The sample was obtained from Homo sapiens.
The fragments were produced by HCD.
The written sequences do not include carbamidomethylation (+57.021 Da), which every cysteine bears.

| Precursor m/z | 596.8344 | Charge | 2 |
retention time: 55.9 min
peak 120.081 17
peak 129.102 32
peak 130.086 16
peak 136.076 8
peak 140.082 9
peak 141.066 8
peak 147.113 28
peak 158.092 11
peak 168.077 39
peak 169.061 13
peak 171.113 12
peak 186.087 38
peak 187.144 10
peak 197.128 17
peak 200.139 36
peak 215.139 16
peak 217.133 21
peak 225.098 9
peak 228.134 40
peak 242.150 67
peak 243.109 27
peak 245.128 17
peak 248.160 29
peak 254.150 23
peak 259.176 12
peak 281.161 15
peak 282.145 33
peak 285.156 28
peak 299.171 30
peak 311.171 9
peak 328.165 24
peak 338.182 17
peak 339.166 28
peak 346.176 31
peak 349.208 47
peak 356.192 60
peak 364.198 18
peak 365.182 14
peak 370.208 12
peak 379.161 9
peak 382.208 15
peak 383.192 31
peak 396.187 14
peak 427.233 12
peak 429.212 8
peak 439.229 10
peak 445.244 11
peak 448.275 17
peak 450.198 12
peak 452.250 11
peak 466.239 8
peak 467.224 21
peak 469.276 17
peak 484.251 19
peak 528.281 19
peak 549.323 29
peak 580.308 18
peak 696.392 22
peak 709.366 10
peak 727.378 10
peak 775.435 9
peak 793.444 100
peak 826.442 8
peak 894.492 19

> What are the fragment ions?
147.11,y1 +K
248.16,y2 +T
349.21,y3 +T
448.28,y4 +V
549.32,y5 +T
696.39,y6 +F
793.44,y7 +P
894.49,y8 +T
186.09,b2 +QG
299.17,b3 +L
129.10,y1-H2O
130.09,y1-NH3
775.44,y7-H2O
168.08,b2-H2O
169.06,b2-NH3
281.16,b3-H2O
282.15,b3-NH3
382.21,b4-H2O
383.19,b4-NH3
727.38,b7-H2O
826.44,b8-H2O
158.09,a2
171.11,int GL
187.14,int LT-CO
197.13,int LT-H2O
215.14,int LT
217.13,int PF-CO
245.13,int PF
328.17,int TPF-H2O
346.18,int TPF
445.24,int PFTV
120.08,F immonium

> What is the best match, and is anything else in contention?
QGLTPFTVTTK
How sure: 99%
Runners-up: n/a

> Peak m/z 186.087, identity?
m/z 186.087 is assigned as b2, that is, the first 2 residues (QG), charge 1+.

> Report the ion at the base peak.
m/z 793.444 corresponds to y7, i.e. the last 7 residues (PFTVTTK), charge 1+.